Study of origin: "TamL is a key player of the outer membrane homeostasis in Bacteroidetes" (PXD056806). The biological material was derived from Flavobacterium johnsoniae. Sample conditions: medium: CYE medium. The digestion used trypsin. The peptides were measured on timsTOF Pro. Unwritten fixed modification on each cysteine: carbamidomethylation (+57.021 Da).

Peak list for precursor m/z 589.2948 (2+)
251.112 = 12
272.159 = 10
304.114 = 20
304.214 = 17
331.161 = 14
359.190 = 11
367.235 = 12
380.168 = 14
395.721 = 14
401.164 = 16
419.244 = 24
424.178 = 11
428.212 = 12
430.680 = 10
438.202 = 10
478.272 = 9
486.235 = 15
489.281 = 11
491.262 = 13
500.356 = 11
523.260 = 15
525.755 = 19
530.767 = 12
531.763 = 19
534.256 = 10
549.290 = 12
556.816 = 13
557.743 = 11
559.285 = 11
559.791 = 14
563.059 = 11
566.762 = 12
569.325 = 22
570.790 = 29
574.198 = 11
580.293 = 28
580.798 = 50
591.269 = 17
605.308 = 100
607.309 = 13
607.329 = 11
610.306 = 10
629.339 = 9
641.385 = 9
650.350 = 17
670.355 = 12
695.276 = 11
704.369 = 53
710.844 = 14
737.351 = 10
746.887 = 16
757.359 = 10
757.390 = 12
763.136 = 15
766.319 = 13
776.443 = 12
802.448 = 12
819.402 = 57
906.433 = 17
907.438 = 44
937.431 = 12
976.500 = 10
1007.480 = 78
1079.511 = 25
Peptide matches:
* VATSDVGEMLR: very strong, 99%
Formula: C48H84N14O18S
Monoisotopic mass: 1176.5809 Da
Mass error: -4.9 ppm
Bonds covered: 6 of 10
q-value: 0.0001
From protein: SusC/RagA family TonB-linked outer membrane protein (BKM63_11500, A0A1J7BUI5)
Residues: 145-155
Species: Flavobacterium johnsoniae
Observed mass: 1176.575 Da
Order taken from the database: V1-A2, G7-E8, M9-R11
Peak identities:
- y(3), 419.244
- y(5), 605.308
- y(6), 704.369
- y(7), 819.402
- y(8), 906.433
- y(9), 1007.480
- b(3), 272.159
- b(4), 359.190
- y(10)-H2O(2+), 530.767
- prec-H2O(2+), 580.293
- internal TSD, 304.114
- internal DVGE, 401.164